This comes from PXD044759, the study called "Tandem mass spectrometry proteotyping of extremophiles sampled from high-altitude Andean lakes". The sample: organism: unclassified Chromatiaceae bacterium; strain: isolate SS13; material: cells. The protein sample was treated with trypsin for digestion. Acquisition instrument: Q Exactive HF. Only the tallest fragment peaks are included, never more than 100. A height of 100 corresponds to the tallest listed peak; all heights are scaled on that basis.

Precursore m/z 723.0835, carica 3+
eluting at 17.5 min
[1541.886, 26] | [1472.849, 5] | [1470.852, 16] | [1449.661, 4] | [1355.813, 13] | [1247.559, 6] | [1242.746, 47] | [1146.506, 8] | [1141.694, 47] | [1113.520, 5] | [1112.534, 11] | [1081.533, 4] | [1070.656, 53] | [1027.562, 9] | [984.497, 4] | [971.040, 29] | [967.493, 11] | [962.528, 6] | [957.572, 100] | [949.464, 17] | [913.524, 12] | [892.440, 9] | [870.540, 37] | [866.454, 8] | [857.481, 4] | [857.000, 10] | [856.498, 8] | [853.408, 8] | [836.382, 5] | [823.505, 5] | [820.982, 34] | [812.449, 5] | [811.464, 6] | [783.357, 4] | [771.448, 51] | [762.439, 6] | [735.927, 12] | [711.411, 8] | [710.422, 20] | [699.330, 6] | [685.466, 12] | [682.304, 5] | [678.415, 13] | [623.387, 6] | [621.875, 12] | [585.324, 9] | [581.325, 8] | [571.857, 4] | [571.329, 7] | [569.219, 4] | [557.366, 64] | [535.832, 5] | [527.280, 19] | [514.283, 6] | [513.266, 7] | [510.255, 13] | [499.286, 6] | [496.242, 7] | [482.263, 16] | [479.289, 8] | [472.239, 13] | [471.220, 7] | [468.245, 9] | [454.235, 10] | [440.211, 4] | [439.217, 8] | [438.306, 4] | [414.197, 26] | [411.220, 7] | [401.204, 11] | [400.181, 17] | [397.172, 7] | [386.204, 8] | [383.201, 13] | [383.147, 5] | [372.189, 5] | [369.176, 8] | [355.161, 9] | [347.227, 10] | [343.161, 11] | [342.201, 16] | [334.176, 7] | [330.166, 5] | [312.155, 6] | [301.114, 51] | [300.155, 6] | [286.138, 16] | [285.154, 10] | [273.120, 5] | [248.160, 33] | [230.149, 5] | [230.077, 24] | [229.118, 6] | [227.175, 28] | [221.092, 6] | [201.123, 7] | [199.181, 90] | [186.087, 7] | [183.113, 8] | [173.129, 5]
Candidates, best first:
* ILDNAVADLTAISGQKPLVTK	very strong, 99%
Elemental formula: C96H167N25O31
Calculated mass: 2166.2260 Da
Error: +1.2 ppm
Explained intensity: 75%
Cleavages seen: 16 of 20
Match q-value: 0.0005
What each peak is: 173.129 [internal IS-CO]; 183.113 [internal IS-H2O]; 186.087 [internal NA]; 199.181 [a2+]; 201.123 [internal IS]; 227.175 [b2+]; 229.118 [internal LD]; 230.077 [internal DN]; 230.149 [y2-H2O+]; 248.160 [y2+]; 273.120 [internal SGQ]; 285.154 [internal NAV]; 286.138 [internal VAD]; 300.155 [internal ADL]; 301.114 [internal DNA]; 312.155 [internal DLT-H2O]; 330.166 [internal DLT]; 342.201 [b3+]; 343.161 [internal LDN]; 347.227 [y3+]; 386.204 [internal ISGQ]; 400.181 [internal DNAV]; 401.204 [internal ADLT]; 414.197 [internal LDNA]; 438.306 [internal KPLV]; 439.217 [b4-NH3+]; 479.289 [y9++]; 499.286 [a5+]; 510.255 [b5-NH3+]; 527.280 [b5+]; 535.832 [y10++]; 557.366 [y5+]; 621.875 [y12++]; 678.415 [y13++]; 685.466 [y6+]; 735.927 [y14++]; 762.439 [y15-H2O++]; 771.448 [y15++]; 820.982 [y16++]; 856.498 [y17++]; 857.000 [y17++ isotope]; 870.540 [y8+]; 913.524 [y18++]; 957.572 [y9+]; 962.528 [y19-NH3++]; 971.040 [y19++]; 1070.656 [y10+]; 1141.694 [y11+]; 1242.746 [y12+]; 1355.813 [y13+]; 1470.852 [y14+]; 1541.886 [y15+]